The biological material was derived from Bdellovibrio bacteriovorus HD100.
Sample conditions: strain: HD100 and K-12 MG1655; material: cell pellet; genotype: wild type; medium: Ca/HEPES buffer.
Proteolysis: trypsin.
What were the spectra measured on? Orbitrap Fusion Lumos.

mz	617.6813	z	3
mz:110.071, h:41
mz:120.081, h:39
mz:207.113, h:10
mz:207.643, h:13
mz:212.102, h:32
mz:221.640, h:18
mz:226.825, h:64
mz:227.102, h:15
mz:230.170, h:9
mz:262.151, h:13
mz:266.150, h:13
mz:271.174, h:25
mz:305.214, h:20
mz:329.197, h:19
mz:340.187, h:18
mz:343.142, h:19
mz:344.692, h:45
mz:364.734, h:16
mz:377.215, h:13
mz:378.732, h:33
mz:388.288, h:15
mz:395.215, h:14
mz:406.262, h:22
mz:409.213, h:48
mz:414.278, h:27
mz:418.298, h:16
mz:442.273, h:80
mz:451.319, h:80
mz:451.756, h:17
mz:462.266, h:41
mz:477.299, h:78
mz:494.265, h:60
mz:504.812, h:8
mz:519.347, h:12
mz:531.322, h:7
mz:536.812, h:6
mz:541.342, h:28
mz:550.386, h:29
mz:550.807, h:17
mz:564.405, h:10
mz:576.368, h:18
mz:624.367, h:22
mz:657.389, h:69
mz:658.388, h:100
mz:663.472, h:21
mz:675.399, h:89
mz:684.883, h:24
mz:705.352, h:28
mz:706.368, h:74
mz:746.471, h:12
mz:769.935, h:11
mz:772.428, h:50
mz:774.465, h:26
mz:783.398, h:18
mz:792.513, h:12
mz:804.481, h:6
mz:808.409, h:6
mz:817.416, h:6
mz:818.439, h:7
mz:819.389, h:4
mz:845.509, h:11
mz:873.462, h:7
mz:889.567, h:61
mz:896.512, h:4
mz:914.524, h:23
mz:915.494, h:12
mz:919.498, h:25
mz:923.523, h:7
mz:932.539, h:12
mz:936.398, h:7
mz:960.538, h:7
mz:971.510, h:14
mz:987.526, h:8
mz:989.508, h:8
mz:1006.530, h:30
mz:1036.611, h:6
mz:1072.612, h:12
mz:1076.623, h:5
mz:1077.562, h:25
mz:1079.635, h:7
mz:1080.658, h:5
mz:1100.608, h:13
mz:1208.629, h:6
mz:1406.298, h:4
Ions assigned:
ion	m/z
y6	658.388
b4	675.399
b2	477.299
b4-H2O	657.389
y7	772.428
y4	462.266
immonium F	120.081
y9	1006.530
b5	774.465
y8	919.498
y10	1077.562
b7-H2O	914.524
b1	406.262
tag ion	305.214
a5	746.471
b7	932.539
b6	845.509
y9-NH3	989.508
Rank 1: (tmtpro)-TAPTVASFNPVTSVR
Confidence in the match: 99%
Other possibilities: n/a
Precursor mass error: -0.1 ppm | Explained intensity: 34% | Source protein: Cell wall surface anchor family protein (Bd1449, Q6MN16) | Location: 567-581 | Neutral mass: 1850.022 Da
Probable co-eluting peptide: (tmtpro)-HVM(ox)ELGIPNMHPELVK(tmtpro), charge 4, m/z 617.85; its peaks: y1 451.319, b2 541.342, y2 550.386, y3 663.472, y4 792.513, b4 817.416, y5 889.567, b6 987.526, b7 1100.608